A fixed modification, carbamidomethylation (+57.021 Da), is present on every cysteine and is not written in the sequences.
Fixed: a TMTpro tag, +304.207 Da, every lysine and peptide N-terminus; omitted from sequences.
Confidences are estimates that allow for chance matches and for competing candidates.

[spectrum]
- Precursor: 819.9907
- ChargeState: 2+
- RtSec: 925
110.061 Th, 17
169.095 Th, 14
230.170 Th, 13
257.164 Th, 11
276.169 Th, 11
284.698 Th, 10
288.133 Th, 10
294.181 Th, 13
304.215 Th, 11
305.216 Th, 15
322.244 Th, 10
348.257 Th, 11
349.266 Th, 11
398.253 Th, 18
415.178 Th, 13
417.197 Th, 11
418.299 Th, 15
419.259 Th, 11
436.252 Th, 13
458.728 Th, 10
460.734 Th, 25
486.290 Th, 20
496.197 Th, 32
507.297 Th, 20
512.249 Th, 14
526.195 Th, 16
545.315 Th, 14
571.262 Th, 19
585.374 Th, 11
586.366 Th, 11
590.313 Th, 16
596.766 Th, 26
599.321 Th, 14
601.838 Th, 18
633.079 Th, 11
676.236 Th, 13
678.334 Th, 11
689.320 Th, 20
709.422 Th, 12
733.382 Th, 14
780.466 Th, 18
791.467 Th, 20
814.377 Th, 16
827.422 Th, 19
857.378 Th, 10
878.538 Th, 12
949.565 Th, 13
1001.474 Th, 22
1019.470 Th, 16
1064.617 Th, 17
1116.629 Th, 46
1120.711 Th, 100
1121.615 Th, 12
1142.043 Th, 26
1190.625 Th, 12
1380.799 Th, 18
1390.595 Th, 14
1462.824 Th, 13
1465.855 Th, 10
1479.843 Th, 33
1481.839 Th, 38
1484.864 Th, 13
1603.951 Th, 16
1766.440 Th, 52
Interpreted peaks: 276.169 (y2), 418.299 (b1), 545.315 (y9-NH3^2+), 305.216 (cleaved tag)
Proposed peptide: LDLLITYLNTR
Probability: 60%

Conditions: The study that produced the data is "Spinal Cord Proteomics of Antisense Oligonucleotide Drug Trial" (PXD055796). The sample was prepared from Homo sapiens. Recorded for this sample: run type: fraction series; material: spinal cord tissue; extract: high-pH reversed-phase peptide fraction; fraction: 54. For digestion, trypsin was used. Measured on Orbitrap Astral (HCD).